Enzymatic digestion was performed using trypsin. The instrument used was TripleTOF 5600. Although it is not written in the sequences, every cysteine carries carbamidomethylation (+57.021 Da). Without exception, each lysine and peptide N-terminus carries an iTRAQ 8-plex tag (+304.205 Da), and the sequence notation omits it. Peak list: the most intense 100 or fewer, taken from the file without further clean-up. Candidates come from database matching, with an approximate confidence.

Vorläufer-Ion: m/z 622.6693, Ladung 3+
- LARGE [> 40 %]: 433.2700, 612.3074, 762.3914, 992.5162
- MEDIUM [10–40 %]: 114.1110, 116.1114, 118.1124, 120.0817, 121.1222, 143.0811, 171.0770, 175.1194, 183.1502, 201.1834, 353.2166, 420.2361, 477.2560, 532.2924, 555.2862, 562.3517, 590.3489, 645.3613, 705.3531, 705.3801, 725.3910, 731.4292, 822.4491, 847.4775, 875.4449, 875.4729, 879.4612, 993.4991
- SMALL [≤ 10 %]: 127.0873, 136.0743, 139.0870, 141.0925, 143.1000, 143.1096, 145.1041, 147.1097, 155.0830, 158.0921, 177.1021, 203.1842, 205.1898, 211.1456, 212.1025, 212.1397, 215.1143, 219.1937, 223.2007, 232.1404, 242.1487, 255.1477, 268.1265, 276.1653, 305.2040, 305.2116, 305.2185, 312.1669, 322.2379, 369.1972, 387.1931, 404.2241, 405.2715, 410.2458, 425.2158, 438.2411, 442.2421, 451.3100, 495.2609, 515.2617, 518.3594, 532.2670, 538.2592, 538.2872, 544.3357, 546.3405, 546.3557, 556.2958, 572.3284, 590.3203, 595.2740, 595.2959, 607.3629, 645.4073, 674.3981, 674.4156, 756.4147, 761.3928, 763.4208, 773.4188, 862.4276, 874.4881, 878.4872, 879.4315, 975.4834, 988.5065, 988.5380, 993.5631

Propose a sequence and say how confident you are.
QLQGFNTQLQQTR (very likely, 90%)

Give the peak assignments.
tag reporter 114.1110
tag reporter 116.1114
tag reporter 118.1124
tag reporter 121.1222
y1-NH3 158.0921
y1 175.1194
y2 276.1653
tag ion 305.2116
y3-NH3 387.1931
y3 404.2241
a1 405.2715
b1 433.2700
y4-NH3 515.2617
a2 518.3594
y4 532.2924
b2 546.3557
y5 645.3613
b3 674.4156
b4 731.4292
y6-NH3 756.4147
y6 773.4188
y7 874.4881
b5 878.4872
y8 988.5065

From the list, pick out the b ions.
b1, b2, b3, b4 and b5.